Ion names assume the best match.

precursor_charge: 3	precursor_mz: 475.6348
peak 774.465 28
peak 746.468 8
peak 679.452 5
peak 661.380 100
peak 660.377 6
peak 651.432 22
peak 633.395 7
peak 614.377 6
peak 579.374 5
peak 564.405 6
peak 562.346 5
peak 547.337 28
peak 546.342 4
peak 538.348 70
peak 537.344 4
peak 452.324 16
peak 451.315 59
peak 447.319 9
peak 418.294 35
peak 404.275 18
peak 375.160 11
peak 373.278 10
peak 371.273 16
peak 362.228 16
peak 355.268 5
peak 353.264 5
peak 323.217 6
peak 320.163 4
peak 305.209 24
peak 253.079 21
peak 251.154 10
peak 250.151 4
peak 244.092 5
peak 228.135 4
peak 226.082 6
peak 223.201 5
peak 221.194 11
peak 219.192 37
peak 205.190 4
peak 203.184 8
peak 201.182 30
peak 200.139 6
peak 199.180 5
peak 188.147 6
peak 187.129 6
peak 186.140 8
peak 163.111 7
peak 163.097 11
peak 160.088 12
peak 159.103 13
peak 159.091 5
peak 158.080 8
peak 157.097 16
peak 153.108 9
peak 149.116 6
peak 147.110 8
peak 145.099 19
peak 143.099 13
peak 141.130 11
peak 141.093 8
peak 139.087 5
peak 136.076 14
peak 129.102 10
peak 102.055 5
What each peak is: 451.315: y1 +K[+304.2054], 538.348: y2 +S, 651.432: y3 +L, 418.294: b1 +[+304.2054]-L, 547.337: b2 +E, 661.380: b3 +N, 774.465: b4 +I, 746.468: a4, 102.055: imm E, 305.209: intact tag
Ranked matches:
1. [+304.2054]-LENILSK[+304.2054] | 0.55
2. [+304.2054]-LQDIISK[+304.2054] | 0.30
3. [+304.2054]-IEINLSK[+304.2054] | 0.10
Precursor neutral mass: 1423.883 Da

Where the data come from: The sample was obtained from Penaeus vannamei. Experimental condition: material: hepatopancreas; treatment: white spot syndrome virus infection; time: 12 h post infection. Enzyme: trypsin. Source instrument: Q Exactive HF.